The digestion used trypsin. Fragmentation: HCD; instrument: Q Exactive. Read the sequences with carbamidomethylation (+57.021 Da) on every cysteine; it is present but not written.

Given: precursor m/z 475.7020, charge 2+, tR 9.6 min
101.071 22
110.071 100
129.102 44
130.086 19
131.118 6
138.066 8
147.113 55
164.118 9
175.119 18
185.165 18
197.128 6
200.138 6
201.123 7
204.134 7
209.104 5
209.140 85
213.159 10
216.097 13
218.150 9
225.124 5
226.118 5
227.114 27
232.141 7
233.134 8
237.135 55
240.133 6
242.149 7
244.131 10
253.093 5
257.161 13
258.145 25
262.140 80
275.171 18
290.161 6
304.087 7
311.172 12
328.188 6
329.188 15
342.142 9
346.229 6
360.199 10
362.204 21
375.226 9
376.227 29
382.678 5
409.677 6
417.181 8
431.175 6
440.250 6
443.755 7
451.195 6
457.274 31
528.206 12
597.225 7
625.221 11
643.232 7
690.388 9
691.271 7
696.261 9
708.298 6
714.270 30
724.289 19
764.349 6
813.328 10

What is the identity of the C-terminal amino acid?
That is alanine (A).

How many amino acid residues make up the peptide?
9 residues in total.

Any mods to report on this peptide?
None to report.

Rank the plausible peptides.
HVADGEDHA
Conf.: confident

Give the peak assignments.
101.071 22 ?
110.071 100 imm. H
129.102 44 ?
130.086 19 ?
131.118 6 ?
138.066 8 ?
147.113 55 ?
164.118 9 ?
175.119 18 ?
185.165 18 ?
197.128 6 ?
200.138 6 ?
201.123 7 ?
204.134 7 ?
209.104 5 y2-18
209.140 85 a2
213.159 10 ?
216.097 13 ?
218.150 9 ?
225.124 5 ?
226.118 5 ?
227.114 27 y2
232.141 7 ?
233.134 8 ?
237.135 55 b2
240.133 6 ?
242.149 7 ?
244.131 10 ?
253.093 5 ?
257.161 13 ?
258.145 25 ?
262.140 80 ?
275.171 18 ?
290.161 6 b3-18
304.087 7 ?
311.172 12 ?
328.188 6 ?
329.188 15 ?
342.142 9 y3
346.229 6 ?
360.199 10 ?
362.204 21 ?
375.226 9 ?
376.227 29 ?
382.678 5 ?
409.677 6 ?
417.181 8 ?
431.175 6 b8^2
440.250 6 ?
443.755 7 ?
451.195 6 ?
457.274 31 ?
528.206 12 y5
597.225 7 ?
625.221 11 y6-18
643.232 7 y6
690.388 9 ?
691.271 7 ?
696.261 9 y7-18
708.298 6 ?
714.270 30 y7
724.289 19 b7
764.349 6 ?
813.328 10 y8

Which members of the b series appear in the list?
b2, b7 and b8.